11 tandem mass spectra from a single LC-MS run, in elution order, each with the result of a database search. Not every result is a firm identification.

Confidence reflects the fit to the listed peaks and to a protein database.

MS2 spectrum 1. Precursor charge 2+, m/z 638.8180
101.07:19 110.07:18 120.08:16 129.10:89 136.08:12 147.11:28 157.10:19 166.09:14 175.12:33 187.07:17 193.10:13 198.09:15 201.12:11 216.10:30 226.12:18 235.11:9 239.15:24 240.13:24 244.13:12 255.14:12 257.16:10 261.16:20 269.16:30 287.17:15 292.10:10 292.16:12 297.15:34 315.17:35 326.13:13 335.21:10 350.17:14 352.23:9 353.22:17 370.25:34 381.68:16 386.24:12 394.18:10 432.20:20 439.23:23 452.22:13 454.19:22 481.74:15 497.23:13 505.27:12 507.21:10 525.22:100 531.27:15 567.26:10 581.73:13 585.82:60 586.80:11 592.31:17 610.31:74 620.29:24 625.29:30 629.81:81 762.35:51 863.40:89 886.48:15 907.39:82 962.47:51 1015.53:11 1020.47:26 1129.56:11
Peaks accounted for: {"175.12": "y(1)", "452.22": "y(4)", "567.26": "y(5)", "907.39": "y(8)", "454.19": "y(8)++", "1020.47": "y(9)", "257.16": "b(2)", "370.25": "b(3)", "239.15": "b(2)-H2O", "240.13": "b(2)-NH3", "352.23": "b(3)-H2O", "353.22": "b(3)-NH3", "101.07": "a(1)", "629.81": "prec-H2O++", "136.08": "immonium Y"}
Proposed sequence: QKLPENN(+0.98)GGYR
Confidence in the match: fairly confident
Could also be: QKLPEN(+0.98)NGGYR [doubtful]
The fragments leave the site open.
Formula: C54H85N17O19 | Precursor error: +0.5 ppm | Observed mass: 1275.621 Da

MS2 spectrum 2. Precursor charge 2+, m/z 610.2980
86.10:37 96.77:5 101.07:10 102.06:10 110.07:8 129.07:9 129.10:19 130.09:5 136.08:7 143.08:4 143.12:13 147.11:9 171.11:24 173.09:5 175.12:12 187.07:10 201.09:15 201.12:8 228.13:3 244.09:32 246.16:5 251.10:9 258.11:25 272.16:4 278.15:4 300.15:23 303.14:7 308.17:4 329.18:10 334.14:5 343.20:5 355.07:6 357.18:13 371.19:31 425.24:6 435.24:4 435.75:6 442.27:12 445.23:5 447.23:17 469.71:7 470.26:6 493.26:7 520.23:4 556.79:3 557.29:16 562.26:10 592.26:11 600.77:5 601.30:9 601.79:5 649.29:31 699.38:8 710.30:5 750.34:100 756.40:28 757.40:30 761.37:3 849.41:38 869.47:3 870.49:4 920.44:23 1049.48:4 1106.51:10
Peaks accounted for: {"175.12": "y(1)", "447.23": "y(4)", "562.26": "y(5)", "649.29": "y(6)", "750.34": "y(7)", "849.41": "y(8)", "920.44": "y(9)", "1049.48": "y(10)", "1106.51": "y(11)", "171.11": "b(2)", "300.15": "b(3)", "371.19": "b(4)", "470.26": "b(5)", "143.12": "a(2)", "343.20": "a(4)", "442.27": "a(5)", "601.30": "prec-H2O++", "601.79": "prec-NH3++", "173.09": "EA-CO internal", "187.07": "GE internal", "201.09": "EA internal", "201.12": "VT internal", "258.11": "GEA internal", "357.18": "GEAV internal", "86.10": "immonium L/I", "102.06": "immonium E"}
Proposed sequence: LGEAVTSDSANR
Confidence in the match: confident
Formula: C48H82N16O21 | Precursor error: -2.1 ppm | Observed mass: 1218.581 Da | Specificity: one end was not made by the enzyme

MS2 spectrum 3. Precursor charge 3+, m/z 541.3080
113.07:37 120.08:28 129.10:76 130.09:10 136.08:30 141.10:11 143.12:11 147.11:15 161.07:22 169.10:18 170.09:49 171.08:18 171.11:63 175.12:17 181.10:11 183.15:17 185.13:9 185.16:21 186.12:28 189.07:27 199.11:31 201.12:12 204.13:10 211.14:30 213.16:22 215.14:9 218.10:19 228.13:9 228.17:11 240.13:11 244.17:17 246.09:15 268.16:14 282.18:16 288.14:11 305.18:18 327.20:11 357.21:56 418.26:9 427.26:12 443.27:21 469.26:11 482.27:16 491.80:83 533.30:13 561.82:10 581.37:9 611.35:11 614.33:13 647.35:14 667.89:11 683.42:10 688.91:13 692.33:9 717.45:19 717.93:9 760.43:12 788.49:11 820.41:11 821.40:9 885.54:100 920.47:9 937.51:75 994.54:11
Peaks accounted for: {"147.11": "y(1)", "482.27": "y(4)", "937.51": "y(9)", "469.26": "y(9)++", "561.82": "y(10)++", "611.35": "y(11)++", "667.89": "y(12)++", "189.07": "b(2)", "288.14": "b(3)", "129.10": "y(1)-H2O", "130.09": "y(1)-NH3", "161.07": "a(2)"}
Proposed sequence: GMVLVK(+57.02)PGSITPHTK
Confidence in the match: leaning
Observed mass: 1620.902 Da

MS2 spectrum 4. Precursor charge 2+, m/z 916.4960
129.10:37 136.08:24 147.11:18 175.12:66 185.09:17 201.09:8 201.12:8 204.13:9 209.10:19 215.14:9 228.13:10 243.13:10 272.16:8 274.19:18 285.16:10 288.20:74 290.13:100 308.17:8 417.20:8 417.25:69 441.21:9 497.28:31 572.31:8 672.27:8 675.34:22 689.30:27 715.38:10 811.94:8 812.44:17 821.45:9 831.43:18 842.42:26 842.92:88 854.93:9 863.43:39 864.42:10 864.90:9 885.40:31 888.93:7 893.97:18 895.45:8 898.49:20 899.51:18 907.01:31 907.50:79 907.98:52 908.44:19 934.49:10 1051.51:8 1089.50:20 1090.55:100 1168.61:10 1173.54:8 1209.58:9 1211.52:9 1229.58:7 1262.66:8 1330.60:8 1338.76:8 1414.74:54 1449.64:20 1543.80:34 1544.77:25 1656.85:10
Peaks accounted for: {"175.12": "y(1)", "288.20": "y(2)", "417.25": "y(3)", "811.94": "y(15)++", "209.10": "b(2)", "308.17": "b(3)", "1414.74": "b(14)", "1543.80": "b(15)", "1656.85": "b(16)", "812.44": "y(15)++ iso1"}
Proposed sequence: AHVGTEIGPIARPDEIR with an M+1 precursor
Confidence in the match: leaning
Observed mass: 1830.977 Da (M+1 peak)

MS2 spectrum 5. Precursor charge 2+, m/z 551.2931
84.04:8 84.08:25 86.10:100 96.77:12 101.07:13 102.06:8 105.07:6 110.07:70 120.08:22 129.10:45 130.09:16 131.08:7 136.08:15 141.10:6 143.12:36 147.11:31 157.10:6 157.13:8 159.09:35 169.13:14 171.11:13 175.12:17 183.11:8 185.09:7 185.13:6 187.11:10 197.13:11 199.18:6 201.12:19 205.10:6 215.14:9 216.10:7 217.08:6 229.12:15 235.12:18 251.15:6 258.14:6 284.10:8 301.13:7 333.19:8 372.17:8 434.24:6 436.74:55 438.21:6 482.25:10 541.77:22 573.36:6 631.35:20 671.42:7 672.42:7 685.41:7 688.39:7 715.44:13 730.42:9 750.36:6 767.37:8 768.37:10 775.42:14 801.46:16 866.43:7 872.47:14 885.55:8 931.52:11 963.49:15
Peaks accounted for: {"147.11": "y(1)", "688.39": "y(6)", "775.42": "y(7)", "872.47": "y(8)", "436.74": "y(8)++", "229.12": "b(2)", "129.10": "y(1)-H2O", "130.09": "y(1)-NH3", "201.12": "a(2)", "84.04": "immonium E-H2O", "84.08": "immonium K-NH3", "86.10": "immonium L/I", "102.06": "immonium E"}
Proposed sequence: LDPSAEEVLK with an M+1 precursor
Confidence in the match: tentative
Observed mass: 1100.572 Da (M+1 peak)

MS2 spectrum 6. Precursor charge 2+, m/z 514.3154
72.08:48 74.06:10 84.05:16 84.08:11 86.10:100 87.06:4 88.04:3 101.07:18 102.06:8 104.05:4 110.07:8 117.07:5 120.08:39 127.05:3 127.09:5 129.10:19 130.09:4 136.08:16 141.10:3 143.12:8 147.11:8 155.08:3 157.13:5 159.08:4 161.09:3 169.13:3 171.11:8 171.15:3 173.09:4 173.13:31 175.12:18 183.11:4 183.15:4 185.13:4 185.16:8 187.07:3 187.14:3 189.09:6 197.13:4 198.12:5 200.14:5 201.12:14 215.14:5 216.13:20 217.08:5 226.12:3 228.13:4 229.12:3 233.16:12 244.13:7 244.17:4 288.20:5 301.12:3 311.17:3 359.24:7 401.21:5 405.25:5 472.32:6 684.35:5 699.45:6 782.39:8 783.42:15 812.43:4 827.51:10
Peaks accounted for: {"175.12": "y(1)", "288.20": "y(2)", "359.24": "y(3)", "472.32": "y(4)", "244.13": "b(2)", "226.12": "b(2)-H2O", "216.13": "a(2)", "84.05": "immonium Q-NH3", "84.08": "immonium K-NH3", "86.10": "immonium L/I", "88.04": "immonium D", "101.07": "immonium Q"}
Proposed sequence: KDQLAIALR
Confidence in the match: tentative
Could also be: TVQNLIALR [doubtful]
Different peptides fit this precursor.
Observed mass: 1026.616 Da

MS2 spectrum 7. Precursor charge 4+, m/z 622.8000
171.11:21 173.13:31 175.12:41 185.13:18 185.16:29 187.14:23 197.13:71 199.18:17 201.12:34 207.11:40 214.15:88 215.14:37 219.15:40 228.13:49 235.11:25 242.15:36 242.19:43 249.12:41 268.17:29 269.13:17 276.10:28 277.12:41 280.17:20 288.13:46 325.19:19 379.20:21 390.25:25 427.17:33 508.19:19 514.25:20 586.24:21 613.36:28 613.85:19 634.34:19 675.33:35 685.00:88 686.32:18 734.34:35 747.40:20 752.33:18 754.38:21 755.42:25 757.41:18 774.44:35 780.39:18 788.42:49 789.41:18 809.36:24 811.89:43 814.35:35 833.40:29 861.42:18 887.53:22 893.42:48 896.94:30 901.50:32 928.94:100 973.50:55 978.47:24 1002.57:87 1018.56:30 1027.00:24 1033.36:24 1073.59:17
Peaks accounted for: {"390.25": "y(3)", "747.40": "y(6)", "754.38": "y(13)++", "811.89": "y(14)++", "893.42": "y(15)++", "928.94": "y(16)++", "978.47": "y(17)++", "1027.00": "y(18)++", "685.00": "y(18)+++", "861.42": "y(15)-CH4SO++", "896.94": "y(16)-CH4SO++", "288.13": "b(3)-H2O", "268.17": "PVA internal"}
Proposed sequence: ASFEPVAYDAAKVDEM(+15.99)LEDSRK with an M+1 precursor
Confidence in the match: fairly confident
Formula: C107H167N27O39S | Observed mass: 2487.171 Da (M+1 peak)

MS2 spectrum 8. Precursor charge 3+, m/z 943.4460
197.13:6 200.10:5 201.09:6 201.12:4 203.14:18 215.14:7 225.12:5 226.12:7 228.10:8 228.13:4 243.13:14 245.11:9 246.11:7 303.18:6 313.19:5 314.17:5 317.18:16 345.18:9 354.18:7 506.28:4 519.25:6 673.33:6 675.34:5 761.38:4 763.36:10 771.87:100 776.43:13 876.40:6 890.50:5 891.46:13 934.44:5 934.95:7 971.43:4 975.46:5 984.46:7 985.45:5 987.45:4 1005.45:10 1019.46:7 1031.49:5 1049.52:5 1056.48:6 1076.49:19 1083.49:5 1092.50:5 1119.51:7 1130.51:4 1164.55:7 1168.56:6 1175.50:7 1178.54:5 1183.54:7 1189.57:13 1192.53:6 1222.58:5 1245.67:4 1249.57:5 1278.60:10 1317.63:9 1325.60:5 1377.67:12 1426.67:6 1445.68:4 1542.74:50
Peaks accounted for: {"203.14": "y(2)", "776.43": "b(7)", "891.46": "b(8)", "1049.52": "b(10)", "1164.55": "b(11)", "1278.60": "b(13)", "1377.67": "b(14)", "984.46": "b(19)++", "1092.50": "b(21)++", "1192.53": "b(23)++", "314.17": "y(3)-H2O", "975.46": "b(19)-H2O++", "1019.46": "b(20)-NH3++", "1083.49": "b(21)-H2O++", "1119.51": "b(22)-NH3++", "1183.54": "b(23)-H2O++"}
Proposed sequence: KVNYTGIDGTDGGVNTNNFSEAELELA
Confidence in the match: fairly confident
Formula: C120H186N32O47 | Precursor error: +0.5 ppm | Observed mass: 2827.316 Da | Specificity: one end was not made by the enzyme

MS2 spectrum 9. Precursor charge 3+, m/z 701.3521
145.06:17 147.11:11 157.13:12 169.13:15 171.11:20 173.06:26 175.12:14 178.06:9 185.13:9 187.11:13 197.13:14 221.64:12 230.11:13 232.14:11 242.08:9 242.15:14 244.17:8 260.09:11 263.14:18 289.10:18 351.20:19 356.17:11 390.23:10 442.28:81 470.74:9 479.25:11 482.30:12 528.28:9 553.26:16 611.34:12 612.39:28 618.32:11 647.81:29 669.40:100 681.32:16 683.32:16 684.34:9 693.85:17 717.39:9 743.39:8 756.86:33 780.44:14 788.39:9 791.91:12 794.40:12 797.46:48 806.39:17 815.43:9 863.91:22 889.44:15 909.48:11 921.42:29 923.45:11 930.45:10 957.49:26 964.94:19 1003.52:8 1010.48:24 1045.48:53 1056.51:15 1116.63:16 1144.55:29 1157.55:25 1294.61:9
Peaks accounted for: {"175.12": "y(1)", "232.14": "y(2)", "442.28": "y(4)", "221.64": "y(4)++", "669.40": "y(7)", "797.46": "y(8)", "957.49": "y(9)", "479.25": "y(9)++", "482.30": "b(5)", "611.34": "b(6)", "815.43": "b(8)", "930.45": "b(9)", "1045.48": "b(10)", "1144.55": "b(11)", "780.44": "y(8)-NH3", "470.74": "y(9)-NH3++", "351.20": "b(4)-H2O", "171.11": "GI internal", "289.10": "C(+57.02)Q internal"}
Proposed sequence: LPTGIEGFDDVC(+57.02)QGGLPIGR with an M+1 precursor
Confidence in the match: confident
Formula: C91H145N25O30S | Observed mass: 2101.034 Da (M+1 peak)

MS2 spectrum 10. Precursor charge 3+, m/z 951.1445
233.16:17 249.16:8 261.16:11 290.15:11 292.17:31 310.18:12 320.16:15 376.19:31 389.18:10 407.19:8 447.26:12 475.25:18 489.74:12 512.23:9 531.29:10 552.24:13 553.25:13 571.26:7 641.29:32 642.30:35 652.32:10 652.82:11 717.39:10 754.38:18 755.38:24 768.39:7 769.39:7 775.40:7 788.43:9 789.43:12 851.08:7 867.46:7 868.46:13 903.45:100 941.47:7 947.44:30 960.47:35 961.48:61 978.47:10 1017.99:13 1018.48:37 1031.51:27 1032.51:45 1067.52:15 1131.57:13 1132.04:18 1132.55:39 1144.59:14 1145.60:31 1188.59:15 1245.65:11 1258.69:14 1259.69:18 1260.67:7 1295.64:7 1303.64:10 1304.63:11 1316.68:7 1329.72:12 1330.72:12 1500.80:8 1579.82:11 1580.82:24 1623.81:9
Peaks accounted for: {"310.18": "y(2)", "512.23": "y(4)", "903.45": "y(16)++", "1017.99": "y(18)++", "1067.52": "y(19)++", "1132.04": "y(20)++", "1188.59": "y(21)++", "261.16": "b(2)", "376.19": "b(3)", "475.25": "b(4)", "717.39": "b(6)", "292.17": "y(2)-H2O", "407.19": "y(3)-H2O", "233.16": "a(2)", "447.26": "a(4)", "1018.48": "y(18)++ iso1"}
Proposed sequence: FIDVIEVNDPPSITLDRDALDSDYK with an M+1 precursor
Confidence in the match: fairly confident
Formula: C126H196N30O45 | Observed mass: 2850.412 Da (M+1 peak)

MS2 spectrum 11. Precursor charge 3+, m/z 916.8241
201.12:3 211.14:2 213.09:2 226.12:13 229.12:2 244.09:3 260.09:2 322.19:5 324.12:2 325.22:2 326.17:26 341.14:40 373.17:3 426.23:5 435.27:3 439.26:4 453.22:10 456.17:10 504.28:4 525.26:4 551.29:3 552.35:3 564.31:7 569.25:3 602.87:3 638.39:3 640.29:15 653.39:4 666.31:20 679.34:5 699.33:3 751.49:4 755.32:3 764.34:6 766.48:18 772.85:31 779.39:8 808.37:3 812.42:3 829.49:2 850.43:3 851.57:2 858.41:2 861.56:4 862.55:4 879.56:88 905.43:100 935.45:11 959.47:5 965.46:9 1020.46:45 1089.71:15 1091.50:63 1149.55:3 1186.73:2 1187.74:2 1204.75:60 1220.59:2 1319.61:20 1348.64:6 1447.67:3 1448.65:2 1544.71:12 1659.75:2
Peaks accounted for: {"322.19": "y(2)", "435.27": "y(3)", "564.31": "y(4)", "679.34": "y(5)", "905.43": "y(7)", "453.22": "y(7)++", "1020.46": "y(8)", "1091.50": "y(9)", "1319.61": "y(11)", "1447.67": "y(12)", "1544.71": "y(13)", "1659.75": "y(14)", "935.45": "y(16)++", "325.22": "b(3)", "552.35": "b(5)", "653.39": "b(6)", "766.48": "b(7)", "879.56": "b(8)", "1089.71": "b(10)", "602.87": "b(11)++", "861.56": "b(8)-H2O", "851.57": "a(8)", "201.12": "LD-CO internal", "211.14": "LP internal", "213.09": "DP internal", "226.12": "PQ internal", "229.12": "LD internal", "244.09": "QD internal", "326.17": "PLD internal", "341.14": "DPQ internal", "439.26": "LPLD internal", "456.17": "DPQD internal", "525.26": "PQDIA internal", "638.39": "PVVQTL internal", "640.29": "PQDIAD internal", "666.31": "PLDPQD internal"}
Proposed sequence: KPVVQTLLPLDPQDIADPEDEIFR
Confidence in the match: confident
Formula: C124H198N30O40 | Precursor error: +4.5 ppm | Observed mass: 2747.450 Da | Specificity: one end was not made by the enzyme

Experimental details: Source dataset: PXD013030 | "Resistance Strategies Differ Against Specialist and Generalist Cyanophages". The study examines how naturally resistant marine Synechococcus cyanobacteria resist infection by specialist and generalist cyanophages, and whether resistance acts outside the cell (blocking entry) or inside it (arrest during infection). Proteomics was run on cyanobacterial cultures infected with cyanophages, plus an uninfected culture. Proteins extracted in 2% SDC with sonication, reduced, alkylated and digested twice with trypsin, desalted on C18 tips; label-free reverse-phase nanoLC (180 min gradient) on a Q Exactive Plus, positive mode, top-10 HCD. Sample details: organism: Synechococcus; treatment: cyanophage infection. The proteins were cleaved with trypsin. MS/MS fragmentation: HCD.